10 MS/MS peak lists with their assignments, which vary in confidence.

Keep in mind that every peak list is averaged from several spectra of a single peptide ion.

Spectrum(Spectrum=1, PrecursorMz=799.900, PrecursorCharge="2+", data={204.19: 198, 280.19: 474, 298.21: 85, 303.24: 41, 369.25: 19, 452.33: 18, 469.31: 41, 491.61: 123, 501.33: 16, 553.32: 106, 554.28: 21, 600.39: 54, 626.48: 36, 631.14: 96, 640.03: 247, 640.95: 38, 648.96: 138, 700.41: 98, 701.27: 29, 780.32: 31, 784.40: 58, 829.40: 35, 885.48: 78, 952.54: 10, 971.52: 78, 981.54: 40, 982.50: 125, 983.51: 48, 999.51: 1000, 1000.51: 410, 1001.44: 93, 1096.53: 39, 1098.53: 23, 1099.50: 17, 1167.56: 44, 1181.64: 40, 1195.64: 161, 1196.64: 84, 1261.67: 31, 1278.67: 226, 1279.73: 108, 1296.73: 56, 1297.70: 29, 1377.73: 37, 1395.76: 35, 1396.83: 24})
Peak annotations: y2+ at 204.19 | y3+ at 303.24 | b5+ at 553.32 | b5+ iso1 at 554.28 | y6+ at 600.39 | b12-H2O++ at 640.03 | b12++ at 648.96 | b6+ at 700.41 | b6+ iso1 at 701.27 | b8+ at 885.48 | a9+ at 971.52 | b9-H2O+ at 981.54 | b9-NH3+ at 982.50 | b9-NH3+ iso1 at 983.51 | b9+ at 999.51 | b9+ iso1 at 1000.51 | b10+ at 1096.53 | a11+ at 1167.56 | b11+ at 1195.64 | b11+ iso1 at 1196.64 | b12-H2O+ at 1278.67 | b12-H2O+ iso1 at 1279.73 | b12+ at 1296.73 | b12+ iso1 at 1297.70 | b13-H2O+ at 1377.73 | b13+ at 1395.76 | b13+ iso1 at 1396.83
Possible sequences:
1. SQTVHFQGNPVTVAN | secure, 99%
Intensity explained: 73% | Bond coverage: 8 of 14 | From protein: Thiol peroxidase (tpx, P0A862)

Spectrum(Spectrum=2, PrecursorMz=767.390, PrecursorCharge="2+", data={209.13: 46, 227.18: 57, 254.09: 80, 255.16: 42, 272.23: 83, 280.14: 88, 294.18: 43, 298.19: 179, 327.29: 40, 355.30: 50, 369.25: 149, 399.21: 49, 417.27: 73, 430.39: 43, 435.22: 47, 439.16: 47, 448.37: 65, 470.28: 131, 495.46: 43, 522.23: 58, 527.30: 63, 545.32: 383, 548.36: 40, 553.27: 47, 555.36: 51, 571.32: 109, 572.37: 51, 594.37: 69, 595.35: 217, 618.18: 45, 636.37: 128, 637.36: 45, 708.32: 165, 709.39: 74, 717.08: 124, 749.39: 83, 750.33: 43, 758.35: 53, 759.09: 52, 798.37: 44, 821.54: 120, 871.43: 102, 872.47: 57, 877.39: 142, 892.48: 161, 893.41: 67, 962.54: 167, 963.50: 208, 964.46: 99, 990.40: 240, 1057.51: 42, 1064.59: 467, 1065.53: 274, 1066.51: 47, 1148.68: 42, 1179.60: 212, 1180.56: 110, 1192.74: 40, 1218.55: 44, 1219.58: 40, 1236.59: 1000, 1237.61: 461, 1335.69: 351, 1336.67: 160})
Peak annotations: y2-H2O+ at 254.09 | y2+ at 272.23 | b3-H2O+ at 280.14 | b3+ at 298.19 | a4+ at 327.29 | b4+ at 355.30 | y3-H2O+ at 417.27 | y3+ at 435.22 | b5+ at 470.28 | y4+ at 548.36 | b6-H2O+ at 553.27 | b6+ at 571.32 | b6+ iso1 at 572.37 | y5+ at 708.32 | y5+ iso1 at 709.39 | y13++ at 717.08 | y6+ at 821.54 | y7+ at 892.48 | y7+ iso1 at 893.41 | y8+ at 963.50 | y8+ iso1 at 964.46 | y9+ at 1064.59 | y9+ iso1 at 1065.53 | y10+ at 1179.60 | y10+ iso1 at 1180.56 | y11-H2O+ at 1218.55 | y11+ at 1236.59 | y11+ iso1 at 1237.61 | y12+ at 1335.69 | y12+ iso1 at 1336.67
Possible sequences:
1. TPVGN[Deamidated]TAAIC[Carbamidomethyl]IYPR | secure, 99%
Intensity explained: 64% | Bond coverage: 12 of 13 | From protein: Deoxyribose-phosphate aldolase (deoC, P0A6L0)

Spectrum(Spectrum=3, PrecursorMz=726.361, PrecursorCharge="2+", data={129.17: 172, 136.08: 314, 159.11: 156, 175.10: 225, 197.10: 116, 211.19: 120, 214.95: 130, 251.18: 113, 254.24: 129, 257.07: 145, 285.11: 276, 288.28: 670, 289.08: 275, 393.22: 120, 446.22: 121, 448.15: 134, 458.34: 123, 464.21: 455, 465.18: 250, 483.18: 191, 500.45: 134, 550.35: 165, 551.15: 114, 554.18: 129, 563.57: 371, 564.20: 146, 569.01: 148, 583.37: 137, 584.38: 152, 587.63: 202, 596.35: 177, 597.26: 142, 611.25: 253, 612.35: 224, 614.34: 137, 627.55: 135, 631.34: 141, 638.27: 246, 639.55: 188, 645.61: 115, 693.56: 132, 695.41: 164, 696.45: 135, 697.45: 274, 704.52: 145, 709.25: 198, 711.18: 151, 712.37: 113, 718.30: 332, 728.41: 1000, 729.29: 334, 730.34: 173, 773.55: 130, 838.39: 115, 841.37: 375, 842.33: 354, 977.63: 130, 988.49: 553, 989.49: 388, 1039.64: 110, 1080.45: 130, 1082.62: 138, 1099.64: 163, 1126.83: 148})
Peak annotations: y1+ at 175.10 | y2+ at 288.28 | b3-H2O+ at 446.22 | b3+ at 464.21 | y9++ at 563.57 | b4+ at 611.25 | y5+ at 631.34 | prec-NH3++ at 718.30 | y6+ at 728.41 | y6+ iso1 at 729.29 | y7+ at 841.37 | y8+ at 988.49 | y8+ iso1 at 989.49
Possible sequences:
1. YYHFIPMPDLR | secure, 99%
Intensity explained: 38% | Bond coverage: 7 of 10 | From protein: Cyclic di-GMP-binding protein (bcsB, P37652)

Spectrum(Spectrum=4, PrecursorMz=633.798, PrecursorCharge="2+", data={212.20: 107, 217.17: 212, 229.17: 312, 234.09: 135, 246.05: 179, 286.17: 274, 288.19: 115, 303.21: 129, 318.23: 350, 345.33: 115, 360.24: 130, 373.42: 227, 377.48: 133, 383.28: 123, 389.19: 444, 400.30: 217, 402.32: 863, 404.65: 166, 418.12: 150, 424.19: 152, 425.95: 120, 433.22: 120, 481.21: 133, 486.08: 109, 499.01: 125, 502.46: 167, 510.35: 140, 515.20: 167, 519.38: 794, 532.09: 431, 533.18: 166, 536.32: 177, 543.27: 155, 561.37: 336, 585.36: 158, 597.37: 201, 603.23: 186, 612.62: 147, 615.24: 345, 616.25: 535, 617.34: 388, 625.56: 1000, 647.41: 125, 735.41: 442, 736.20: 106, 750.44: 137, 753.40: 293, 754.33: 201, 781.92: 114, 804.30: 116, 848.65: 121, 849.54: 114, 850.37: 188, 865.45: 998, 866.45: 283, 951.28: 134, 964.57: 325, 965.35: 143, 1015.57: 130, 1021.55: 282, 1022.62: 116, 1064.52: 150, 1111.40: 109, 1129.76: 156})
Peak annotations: y2-NH3+ at 286.17 | b2+ at 288.19 | y2+ at 303.21 | a3+ at 389.19 | b3-NH3+ at 400.30 | y3+ at 402.32 | y7++ at 425.95 | b4-NH3+ at 515.20 | b4+ at 532.09 | b4+ iso1 at 533.18 | b5-H2O+ at 585.36 | b5+ at 603.23 | y6+ at 735.41 | b6+ at 750.44 | y7+ at 850.37 | b7+ at 865.45 | b7+ iso1 at 866.45 | b8+ at 964.57
Possible sequences:
1. RMEDAFDVQR | secure, 99%
Intensity explained: 37% | Bond coverage: 7 of 9 | From protein: Ribosomal RNA large subunit methyltransferase K/L (rlmL, P75864)

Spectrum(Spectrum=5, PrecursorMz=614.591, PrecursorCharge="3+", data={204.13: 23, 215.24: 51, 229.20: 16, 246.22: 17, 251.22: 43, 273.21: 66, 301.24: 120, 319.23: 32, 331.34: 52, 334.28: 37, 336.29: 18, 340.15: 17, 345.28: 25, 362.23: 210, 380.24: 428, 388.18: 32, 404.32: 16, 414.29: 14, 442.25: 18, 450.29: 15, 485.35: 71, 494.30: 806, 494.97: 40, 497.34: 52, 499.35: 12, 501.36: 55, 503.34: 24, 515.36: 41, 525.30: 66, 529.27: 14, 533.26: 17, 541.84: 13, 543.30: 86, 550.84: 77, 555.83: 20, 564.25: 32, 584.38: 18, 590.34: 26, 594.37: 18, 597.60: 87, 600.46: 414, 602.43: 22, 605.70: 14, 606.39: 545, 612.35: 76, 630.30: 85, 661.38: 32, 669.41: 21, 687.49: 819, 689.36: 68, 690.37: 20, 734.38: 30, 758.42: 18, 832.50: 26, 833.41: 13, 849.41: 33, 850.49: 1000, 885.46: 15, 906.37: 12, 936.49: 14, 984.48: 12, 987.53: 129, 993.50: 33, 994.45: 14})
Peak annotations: y2+ at 204.13 | y3-H2O+ at 301.24 | y3+ at 319.23 | b6++ at 345.28 | y5+ at 564.25 | b5+ at 590.34 | b6+ at 689.36 | b6+ iso1 at 690.37 | y7+ at 734.38
Possible sequences:
1. SC[Carbamidomethyl]REGVC[Carbamidomethyl]GSDGLNMN[Deamidated]GK | secure, 98%
Intensity explained: 6% | Bond coverage: 6 of 16 | From protein: Succinate dehydrogenase iron-sulfur subunit (sdhB, P07014)

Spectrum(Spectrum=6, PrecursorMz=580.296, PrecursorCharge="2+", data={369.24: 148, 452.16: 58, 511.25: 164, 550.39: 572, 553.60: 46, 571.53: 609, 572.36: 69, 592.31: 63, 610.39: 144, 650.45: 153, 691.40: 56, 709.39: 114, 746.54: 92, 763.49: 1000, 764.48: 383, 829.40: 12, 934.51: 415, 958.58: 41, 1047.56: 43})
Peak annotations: a4+ at 369.24 | b5+ at 511.25 | y4+ at 550.39 | prec-H2O++ at 571.53 | b6-H2O+ at 592.31 | b6+ at 610.39 | b7-H2O+ at 691.40 | b7+ at 709.39 | y6-NH3+ at 746.54 | y6+ at 763.49 | y6+ iso1 at 764.48
Possible sequences:
1. SN[Deamidated]GHNVVIYR | favoured, 75%
2. SNGHN[Deamidated]VVIYR | outside chance, 15%
Localization is not certain.
From protein: Bifunctional protein TrpGD (trpGD, P00904)

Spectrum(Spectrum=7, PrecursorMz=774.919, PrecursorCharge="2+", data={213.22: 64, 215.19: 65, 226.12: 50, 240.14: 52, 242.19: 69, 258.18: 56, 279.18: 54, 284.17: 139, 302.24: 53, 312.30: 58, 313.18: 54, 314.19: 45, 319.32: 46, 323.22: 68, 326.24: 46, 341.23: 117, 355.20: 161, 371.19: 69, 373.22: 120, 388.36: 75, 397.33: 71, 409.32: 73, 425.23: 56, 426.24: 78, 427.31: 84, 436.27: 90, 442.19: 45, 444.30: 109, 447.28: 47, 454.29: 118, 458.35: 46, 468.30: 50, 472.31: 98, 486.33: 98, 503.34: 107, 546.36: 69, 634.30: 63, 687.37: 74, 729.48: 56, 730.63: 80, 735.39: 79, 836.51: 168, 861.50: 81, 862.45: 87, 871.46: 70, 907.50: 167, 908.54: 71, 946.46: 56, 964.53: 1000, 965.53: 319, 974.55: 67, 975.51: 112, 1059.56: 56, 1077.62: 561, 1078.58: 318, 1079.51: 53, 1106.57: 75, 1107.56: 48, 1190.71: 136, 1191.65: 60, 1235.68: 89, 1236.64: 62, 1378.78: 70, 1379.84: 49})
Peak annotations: b3-H2O+ at 240.14 | y2-H2O+ at 242.19 | b3+ at 258.18 | b4-H2O+ at 341.23 | y3-NH3+ at 371.19 | y3+ at 388.36 | a5+ at 444.30 | b5-H2O+ at 454.29 | b5+ at 472.31 | y4-NH3+ at 486.33 | y4+ at 503.34 | y5+ at 634.30 | y6+ at 735.39 | y7+ at 836.51 | y8+ at 907.50 | y8+ iso1 at 908.54 | y9-H2O+ at 946.46 | y9+ at 964.53 | y9+ iso1 at 965.53 | y10-H2O+ at 1059.56 | y10+ at 1077.62 | y10+ iso1 at 1078.58 | y11+ at 1190.71 | y11+ iso1 at 1191.65 | y13+ at 1378.78 | y13+ iso1 at 1379.84
Possible sequences:
1. VASTLLGATTMDQLK | secure, 99%
Intensity explained: 61% | Bond coverage: 11 of 14 | From protein: Protein tas (tas, P0A9T4)

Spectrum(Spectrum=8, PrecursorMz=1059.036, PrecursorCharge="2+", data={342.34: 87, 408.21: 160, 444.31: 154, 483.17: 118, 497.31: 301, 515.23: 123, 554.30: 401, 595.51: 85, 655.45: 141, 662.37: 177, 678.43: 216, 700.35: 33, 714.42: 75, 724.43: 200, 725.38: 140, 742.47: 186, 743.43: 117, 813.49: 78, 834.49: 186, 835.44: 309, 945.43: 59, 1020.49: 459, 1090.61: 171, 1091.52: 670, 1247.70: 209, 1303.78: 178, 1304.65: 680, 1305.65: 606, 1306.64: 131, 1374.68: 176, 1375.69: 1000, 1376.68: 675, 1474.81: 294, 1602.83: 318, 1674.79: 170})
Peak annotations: b5+ at 444.31 | b6-H2O+ at 497.31 | b6+ at 515.23 | b7-H2O+ at 554.30 | y6-NH3+ at 662.37 | a9+ at 714.42 | b9-H2O+ at 724.43 | b9+ at 742.47 | b10+ at 813.49 | y8+ at 835.44 | y9-H2O+ at 945.43 | y10+ at 1020.49 | y11+ at 1091.52 | y13+ at 1247.70 | y14+ at 1304.65 | y14+ iso1 at 1305.65 | y15+ at 1375.69 | y15+ iso1 at 1376.68 | y16+ at 1474.81 | y18+ at 1602.83
Possible sequences:
1. SLATAAGAVAGGVAGQGVQSAMN[Deamidated]K | probable, 90%
Intensity explained: 77% | Bond coverage: 9 of 23 | From protein: Outer membrane lipoprotein SlyB (slyB, P0A905)

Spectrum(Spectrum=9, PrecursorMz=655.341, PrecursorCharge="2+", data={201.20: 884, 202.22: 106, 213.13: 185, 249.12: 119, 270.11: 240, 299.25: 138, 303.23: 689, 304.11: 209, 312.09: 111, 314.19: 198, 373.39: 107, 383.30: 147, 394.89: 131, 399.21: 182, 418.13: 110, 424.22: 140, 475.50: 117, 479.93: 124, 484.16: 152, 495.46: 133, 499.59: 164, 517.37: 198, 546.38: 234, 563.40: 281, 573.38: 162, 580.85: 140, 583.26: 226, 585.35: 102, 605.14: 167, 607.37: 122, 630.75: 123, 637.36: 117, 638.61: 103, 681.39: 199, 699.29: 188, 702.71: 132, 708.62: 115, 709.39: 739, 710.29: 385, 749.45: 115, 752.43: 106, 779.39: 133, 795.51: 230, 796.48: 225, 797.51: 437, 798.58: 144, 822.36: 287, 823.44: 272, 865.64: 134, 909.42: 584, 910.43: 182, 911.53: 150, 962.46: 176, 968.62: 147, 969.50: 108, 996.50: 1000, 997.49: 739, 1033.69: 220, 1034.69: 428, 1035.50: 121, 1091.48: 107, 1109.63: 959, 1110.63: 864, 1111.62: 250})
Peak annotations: b2+ at 201.20 | y2+ at 303.23 | b3+ at 314.19 | a4+ at 373.39 | b4-H2O+ at 383.30 | y3+ at 418.13 | y4+ at 546.38 | a6+ at 573.38 | y5+ at 709.39 | y5+ iso1 at 710.29 | y6+ at 822.36 | y7+ at 909.42 | y7+ iso1 at 910.43 | y8+ at 996.50 | y8+ iso1 at 997.49 | y9+ at 1109.63
Possible sequences:
1. TVLSSIYQDQR | secure, 99%
Intensity explained: 46% | Bond coverage: 8 of 10 | From protein: Probable diguanylate cyclase DgcJ (dgcJ, P76237)

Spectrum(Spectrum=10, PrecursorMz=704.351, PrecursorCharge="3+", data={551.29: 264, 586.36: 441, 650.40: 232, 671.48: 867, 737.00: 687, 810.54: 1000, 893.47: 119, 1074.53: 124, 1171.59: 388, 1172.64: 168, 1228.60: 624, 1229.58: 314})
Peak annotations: y5+ at 551.29 | y11++ at 586.36 | y6+ at 650.40 | y13++ at 671.48 | y14++ at 737.00 | y15++ at 810.54 | y10+ at 1074.53 | y11+ at 1171.59 | y11+ iso1 at 1172.64 | y12+ at 1228.60 | y12+ iso1 at 1229.58
Possible sequences:
1. YSQIFMIGPSAHEVGVGYR | probable, 90%
Intensity explained: 98% | Bond coverage: 8 of 18 | From protein: Fe(3+) dicitrate transport protein FecA (fecA, P13036)

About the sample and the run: Taxon: Escherichia coli. Fragmentation technique: HCD. MS2 resolution: low (0.5 m/z tolerance).